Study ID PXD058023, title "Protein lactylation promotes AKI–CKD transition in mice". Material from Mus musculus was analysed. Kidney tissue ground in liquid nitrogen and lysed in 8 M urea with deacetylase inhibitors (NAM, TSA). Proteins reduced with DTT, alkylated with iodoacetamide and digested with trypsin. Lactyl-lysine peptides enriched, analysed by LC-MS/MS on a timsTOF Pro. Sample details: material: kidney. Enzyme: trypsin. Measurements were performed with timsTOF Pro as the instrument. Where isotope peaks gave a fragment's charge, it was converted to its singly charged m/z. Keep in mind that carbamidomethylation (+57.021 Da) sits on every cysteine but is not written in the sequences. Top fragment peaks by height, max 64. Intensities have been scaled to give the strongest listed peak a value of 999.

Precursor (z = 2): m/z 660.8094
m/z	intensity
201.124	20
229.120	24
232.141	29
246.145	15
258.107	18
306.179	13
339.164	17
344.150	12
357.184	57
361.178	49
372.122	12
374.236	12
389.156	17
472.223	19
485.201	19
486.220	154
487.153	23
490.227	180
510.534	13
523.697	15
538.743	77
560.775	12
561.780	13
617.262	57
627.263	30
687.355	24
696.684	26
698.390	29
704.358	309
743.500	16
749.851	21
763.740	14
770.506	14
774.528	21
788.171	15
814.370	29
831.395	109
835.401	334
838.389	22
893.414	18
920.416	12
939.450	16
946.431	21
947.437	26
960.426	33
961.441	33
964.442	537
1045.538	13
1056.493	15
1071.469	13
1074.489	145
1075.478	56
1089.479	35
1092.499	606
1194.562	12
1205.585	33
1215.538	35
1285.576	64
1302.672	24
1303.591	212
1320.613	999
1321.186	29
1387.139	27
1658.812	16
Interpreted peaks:
y2 232.141
y4 490.227
y5 704.358
y6 835.401
y7 964.442
y8 1092.499
y9 1205.585
b2 229.120
b4 486.220
b5 617.262
b6 831.395
b8 1089.479
y7-H2O 946.431
y8-H2O 1074.489
y8-NH3 1075.478
b3-H2O 339.164
b6-NH3 814.370
b8-H2O 1071.469
a2 201.124
precursor 1320.613
internal QE 258.107
Rank 1: DLQEMK(+86.04)EEGR
Estimated confidence: strong
Mods: hydroxyisobutyrylation on K6
Chemical formula: C53H89N15O22S
Calculated mass: 1319.6027 Da
Error: +1.1 ppm
Share of listed intensity explained: 76%
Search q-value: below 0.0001
Protein's organism: Mus musculus
Measured neutral mass: 1319.604 Da